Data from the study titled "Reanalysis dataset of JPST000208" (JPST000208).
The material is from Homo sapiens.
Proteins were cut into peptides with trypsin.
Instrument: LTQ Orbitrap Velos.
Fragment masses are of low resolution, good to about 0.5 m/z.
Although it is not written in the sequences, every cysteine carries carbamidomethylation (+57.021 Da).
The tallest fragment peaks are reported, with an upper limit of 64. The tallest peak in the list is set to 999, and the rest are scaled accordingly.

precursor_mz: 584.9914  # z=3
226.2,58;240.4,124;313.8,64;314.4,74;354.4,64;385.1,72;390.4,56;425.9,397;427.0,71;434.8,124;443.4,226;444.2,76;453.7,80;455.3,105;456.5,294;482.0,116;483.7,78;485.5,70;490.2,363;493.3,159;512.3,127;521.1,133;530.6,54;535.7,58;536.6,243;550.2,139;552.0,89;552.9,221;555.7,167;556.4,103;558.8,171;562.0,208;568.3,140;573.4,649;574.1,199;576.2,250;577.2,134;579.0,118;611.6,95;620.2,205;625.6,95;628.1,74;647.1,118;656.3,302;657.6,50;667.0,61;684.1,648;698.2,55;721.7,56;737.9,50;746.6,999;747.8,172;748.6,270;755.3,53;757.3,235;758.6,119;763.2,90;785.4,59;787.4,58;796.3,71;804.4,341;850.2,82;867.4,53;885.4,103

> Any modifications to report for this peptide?
No modification to report.

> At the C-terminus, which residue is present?
K = lysine.

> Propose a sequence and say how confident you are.
EQEKKPKKEANQAPK [confident]

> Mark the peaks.
y2-H2O: 226.2
b7-H2O²⁺: 425.9
y4 or y8²⁺: 443.4
y12³⁺: 456.5
y10²⁺: 555.7
p-H2O³⁺: 579.0
y11²⁺: 620.2
b11-H2O²⁺: 647.1
b11²⁺: 656.3
y12²⁺: 684.1
b13-H2O²⁺: 746.6
y13²⁺: 748.6
y7: 757.3
y8-H2O: 867.4
y8: 885.4